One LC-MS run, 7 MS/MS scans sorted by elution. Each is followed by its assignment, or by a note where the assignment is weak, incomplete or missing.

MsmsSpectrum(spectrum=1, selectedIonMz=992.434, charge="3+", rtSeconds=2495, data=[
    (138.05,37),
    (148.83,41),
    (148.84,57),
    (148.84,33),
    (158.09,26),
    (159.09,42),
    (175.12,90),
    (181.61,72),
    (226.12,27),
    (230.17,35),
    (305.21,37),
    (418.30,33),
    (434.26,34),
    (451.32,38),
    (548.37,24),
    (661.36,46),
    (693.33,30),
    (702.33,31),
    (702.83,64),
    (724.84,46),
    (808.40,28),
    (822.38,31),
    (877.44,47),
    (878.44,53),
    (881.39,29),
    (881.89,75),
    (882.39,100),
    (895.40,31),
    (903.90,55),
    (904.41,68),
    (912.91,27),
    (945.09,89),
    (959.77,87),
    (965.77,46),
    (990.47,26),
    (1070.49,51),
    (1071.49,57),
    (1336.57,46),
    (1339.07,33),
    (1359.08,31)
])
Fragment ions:
ion	m/z
y1-NH3	158.09
immonium W	159.09
y1	175.12
whole tag	305.21
b1	434.26
y7	661.36
b5	808.40
y9	877.44
y9 isotope	878.44
b7	1070.49
b7 isotope	1071.49
Candidates, best first:
#1 [+304.2071]-EGSTEFDWGDETS[+79.9663]RDSEASSVAAR at M+2 | 60%
#2 [+304.2071]-EGSTEFDWGDET[+79.9663]SRDSEASSVAAR at M+2 | 25%
The site of the modification is ambiguous.
Protein's organism: Homo sapiens
Measured neutral mass: 2974.280 Da (M+2 peak)

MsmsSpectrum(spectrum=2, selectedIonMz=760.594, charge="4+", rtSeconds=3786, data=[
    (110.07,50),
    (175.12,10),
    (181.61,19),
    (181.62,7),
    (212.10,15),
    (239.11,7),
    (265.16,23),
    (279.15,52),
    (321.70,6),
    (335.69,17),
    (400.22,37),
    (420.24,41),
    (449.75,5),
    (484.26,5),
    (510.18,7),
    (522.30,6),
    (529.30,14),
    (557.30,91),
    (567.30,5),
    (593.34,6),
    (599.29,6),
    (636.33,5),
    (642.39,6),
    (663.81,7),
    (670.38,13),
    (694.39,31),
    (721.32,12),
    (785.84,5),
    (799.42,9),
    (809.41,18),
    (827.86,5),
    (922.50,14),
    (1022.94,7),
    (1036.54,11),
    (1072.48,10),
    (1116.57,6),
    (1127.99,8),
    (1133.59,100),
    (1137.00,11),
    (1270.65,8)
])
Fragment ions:
ion	m/z
immonium H	110.07
y1	175.12
int. PN	212.10
int. TH	239.11
b2++	279.15
b3++	335.69
b4++	400.22
b1	420.24
b5++	449.75
b6-H3PO4++	484.26
y4	522.30
a2	529.30
b2	557.30
y10++	567.30
y5	593.34
b8-H3PO4++	599.29
a3	642.39
b9-H3PO4++	663.81
b3	670.38
y6	694.39
b10-H3PO4++	721.32
b11-H3PO4++	785.84
b4	799.42
y7	809.41
y8	922.50
y9	1036.54
y10-NH3	1116.57
y10	1133.59
y11	1270.65
Candidates, best first:
#1 [+304.2071]-DHIEVS[+79.9663]DDEDETHPNIDTASLFR | 99%
Protein's organism: Homo sapiens
Measured neutral mass: 3038.347 Da
Termini: one end was not made by the enzyme
Residues whose order the peaks leave open: S6-T12, S20-F22

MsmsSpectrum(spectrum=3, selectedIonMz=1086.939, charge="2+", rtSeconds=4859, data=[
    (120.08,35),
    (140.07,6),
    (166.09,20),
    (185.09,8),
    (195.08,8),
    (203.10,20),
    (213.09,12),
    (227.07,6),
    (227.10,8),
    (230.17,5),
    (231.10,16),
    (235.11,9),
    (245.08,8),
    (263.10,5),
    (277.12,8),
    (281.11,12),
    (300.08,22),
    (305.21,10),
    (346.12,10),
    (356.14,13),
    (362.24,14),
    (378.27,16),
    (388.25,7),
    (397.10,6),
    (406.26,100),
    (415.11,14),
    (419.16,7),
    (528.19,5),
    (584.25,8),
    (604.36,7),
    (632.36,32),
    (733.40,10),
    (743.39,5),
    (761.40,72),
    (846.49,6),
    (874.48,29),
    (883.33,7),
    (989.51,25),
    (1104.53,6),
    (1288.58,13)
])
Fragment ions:
ion	m/z
immonium F	120.08
y1	166.09
int. ET-CO	203.10
int. ET-H2O	213.09
int. ED-H2O	227.07
int. PE	227.10
int. ET	231.10
int. ED	245.08
y2-H2O	263.10
int. FE	277.12
y2	281.11
whole tag	305.21
int. TED	346.12
int. PEE	356.14
a1	378.27
b1	406.26
int. PEELD	584.25
a3	604.36
b3	632.36
a4	733.40
b4-H2O	743.39
b4	761.40
a5	846.49
b5	874.48
b6	989.51
b7	1104.53
b9-H3PO4	1288.58
Candidates, best first:
#1 [+304.2071]-TPEELDDS[+79.9663]DFETEDF | 85%
#2 [+304.2071]-TPEELDDSDFET[+79.9663]EDF | 10%
The site of the modification is ambiguous.
Protein's organism: Homo sapiens
Measured neutral mass: 2171.863 Da
Termini: one end was not made by the enzyme
Residues whose order the peaks leave open: P2-E3, S8-E13

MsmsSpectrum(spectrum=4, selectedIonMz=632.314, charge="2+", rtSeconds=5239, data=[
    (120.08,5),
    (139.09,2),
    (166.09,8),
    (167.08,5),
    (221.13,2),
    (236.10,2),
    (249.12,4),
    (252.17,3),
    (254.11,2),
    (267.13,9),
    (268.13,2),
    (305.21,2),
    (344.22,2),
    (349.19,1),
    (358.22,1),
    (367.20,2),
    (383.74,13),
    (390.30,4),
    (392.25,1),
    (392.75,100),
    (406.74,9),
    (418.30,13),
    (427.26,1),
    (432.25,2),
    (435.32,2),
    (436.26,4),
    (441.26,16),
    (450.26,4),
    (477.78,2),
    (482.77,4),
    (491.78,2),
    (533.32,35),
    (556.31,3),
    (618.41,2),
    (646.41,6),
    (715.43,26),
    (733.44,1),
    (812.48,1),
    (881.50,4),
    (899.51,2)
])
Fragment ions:
ion	m/z
immonium F	120.08
y1	166.09
y2-H2O	249.12
y2	267.13
whole tag	305.21
a1	390.30
b1	418.30
b2	533.32
a3	618.41
b3	646.41
b4-H3PO4	715.43
b5-H3PO4	812.48
b6-H3PO4	899.51
Candidates, best first:
#1 [+304.2071]-IDIS[+79.9663]PSTF | 95%
Protein's organism: Homo sapiens
Measured neutral mass: 1262.613 Da
Termini: one end was not made by the enzyme
Residues whose order the peaks leave open: S4-S6

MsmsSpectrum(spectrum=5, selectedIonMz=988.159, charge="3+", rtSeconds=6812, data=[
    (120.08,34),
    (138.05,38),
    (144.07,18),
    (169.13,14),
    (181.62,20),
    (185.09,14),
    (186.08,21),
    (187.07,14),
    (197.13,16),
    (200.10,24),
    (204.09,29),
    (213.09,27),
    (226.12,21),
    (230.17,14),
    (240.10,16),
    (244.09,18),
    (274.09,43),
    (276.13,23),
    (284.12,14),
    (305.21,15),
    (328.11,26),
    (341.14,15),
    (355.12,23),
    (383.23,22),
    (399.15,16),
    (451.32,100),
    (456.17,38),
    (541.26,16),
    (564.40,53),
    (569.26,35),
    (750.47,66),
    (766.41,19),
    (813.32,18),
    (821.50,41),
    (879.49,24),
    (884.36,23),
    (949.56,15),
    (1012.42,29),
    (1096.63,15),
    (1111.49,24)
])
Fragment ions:
ion	m/z
immonium F	120.08
a2	185.09
int. DA	187.07
int. AQ	200.10
b2	213.09
int. QD	244.09
int. FQ	276.13
int. PDA	284.12
whole tag	305.21
b3	328.11
int. PDAG	341.14
b4	399.15
y1	451.32
b5	456.17
a6	541.26
y2	564.40
b6	569.26
y4	750.47
b8	813.32
y5	821.50
b9	884.36
y6	949.56
b10	1012.42
y7	1096.63
b11	1111.49
Candidates, best first:
#1 DPDAGIDEAQVEQDAQALFQAGELK[+304.2071] | 99%
Protein's organism: Homo sapiens
Measured neutral mass: 2961.455 Da
Residues whose order the peaks leave open: D1-P2, D7-E8, E12-L18, G22-E23

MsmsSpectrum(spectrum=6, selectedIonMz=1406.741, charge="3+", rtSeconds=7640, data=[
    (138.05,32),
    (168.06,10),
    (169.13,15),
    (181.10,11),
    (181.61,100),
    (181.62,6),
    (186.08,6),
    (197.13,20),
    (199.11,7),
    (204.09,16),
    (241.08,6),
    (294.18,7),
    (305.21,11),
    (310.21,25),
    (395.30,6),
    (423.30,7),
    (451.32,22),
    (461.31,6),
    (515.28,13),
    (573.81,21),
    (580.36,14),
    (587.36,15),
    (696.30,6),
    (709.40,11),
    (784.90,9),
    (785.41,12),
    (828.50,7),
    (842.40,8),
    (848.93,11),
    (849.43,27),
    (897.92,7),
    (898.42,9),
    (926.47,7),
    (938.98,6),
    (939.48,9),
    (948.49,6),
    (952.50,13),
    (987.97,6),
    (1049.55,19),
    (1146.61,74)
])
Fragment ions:
ion	m/z
int. PV-CO	169.13
int. PT-H2O	181.10
int. PV	197.13
int. PT	199.11
b3-H3PO4++	294.18
whole tag	305.21
int. LPV	310.21
int. LPVL	423.30
y1	451.32
b1	461.31
y7++	573.81
y2	580.36
b3-H3PO4	587.36
int. PPGWEE	696.30
y3	709.40
b11-H3PO4++	784.90
b11-H3PO4++ isotope	785.41
b5-H3PO4	828.50
b12-H3PO4++	848.93
b12-H3PO4++ isotope	849.43
b12++	897.92
b12++ isotope	898.42
b5	926.47
y5	952.50
b14-H2O++	987.97
y6	1049.55
y7	1146.61
Candidates, best first:
#1 [+304.2071]-RGS[+79.9663]LQAYTFEEQPTLPVLLPTSSGLPPGWEEK[+304.2071] at M+2 | 90%
Protein's organism: Homo sapiens
Measured neutral mass: 4217.201 Da (M+2 peak)
Residues whose order the peaks leave open: G2-Q5, A6-Q12, P13-L25, G28-W29

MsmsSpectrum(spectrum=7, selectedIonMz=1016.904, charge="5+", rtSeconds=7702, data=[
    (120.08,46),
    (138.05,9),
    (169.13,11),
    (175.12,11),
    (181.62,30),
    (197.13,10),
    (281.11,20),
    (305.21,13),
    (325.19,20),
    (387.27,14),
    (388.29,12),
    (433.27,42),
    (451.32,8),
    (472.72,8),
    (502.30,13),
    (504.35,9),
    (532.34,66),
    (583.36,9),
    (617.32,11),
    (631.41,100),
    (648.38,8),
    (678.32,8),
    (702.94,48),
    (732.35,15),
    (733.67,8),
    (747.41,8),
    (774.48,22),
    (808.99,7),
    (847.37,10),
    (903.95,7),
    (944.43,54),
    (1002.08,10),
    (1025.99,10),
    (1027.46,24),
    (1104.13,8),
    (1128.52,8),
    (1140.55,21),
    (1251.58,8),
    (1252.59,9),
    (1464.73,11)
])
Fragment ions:
ion	m/z
immonium F	120.08
int. VP-CO	169.13
y1	175.12
int. VP	197.13
whole tag	305.21
int. PNI	325.19
y3	387.27
b1	433.27
y8++	472.72
y4	502.30
a2	504.35
b2	532.34
y5	617.32
b3	631.41
b7++	702.94
y6	732.35
int. PPFK[+304.2071]	774.48
y7	847.37
y8	944.43
y9-H3PO4	1027.46
y10-H3PO4	1140.55
y13-H3PO4	1464.73
Candidates, best first:
#1 [+304.2071]-QVVPPFK[+304.2071]PNISGEFGLDNFDSQFTN[+0.9840]EPVQLT[+79.9663]PDDDDIVR at M+1 | 65%
#2 [+304.2071]-QVVPPFK[+304.2071]PN[+0.9840]ISGEFGLDNFDSQFTNEPVQLT[+79.9663]PDDDDIVR at M+1 | 15%
Measured neutral mass: 5079.484 Da (M+1 peak)

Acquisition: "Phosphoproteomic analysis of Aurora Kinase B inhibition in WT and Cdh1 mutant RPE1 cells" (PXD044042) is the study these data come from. Sample: Homo sapiens. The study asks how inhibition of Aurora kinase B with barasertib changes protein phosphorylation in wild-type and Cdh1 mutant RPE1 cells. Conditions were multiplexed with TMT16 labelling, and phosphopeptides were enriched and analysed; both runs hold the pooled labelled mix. Urea lysis, reduction/alkylation, LysC/trypsin digestion, TMT16 labelling, pooling, Fe-NTA phosphopeptide enrichment, StageTip desalting; hrMS2 on Orbitrap Eclipse (flow-through fractionated by basic reverse phase for RTS-SPS-MS3). Sample conditions: strain: RPE1; material: cells; tmt mix: wild type and Cdh1 mutant, barasertib and untreated. Enzyme: trypsin. Fragmentation: HCD; instrument: Orbitrap Eclipse.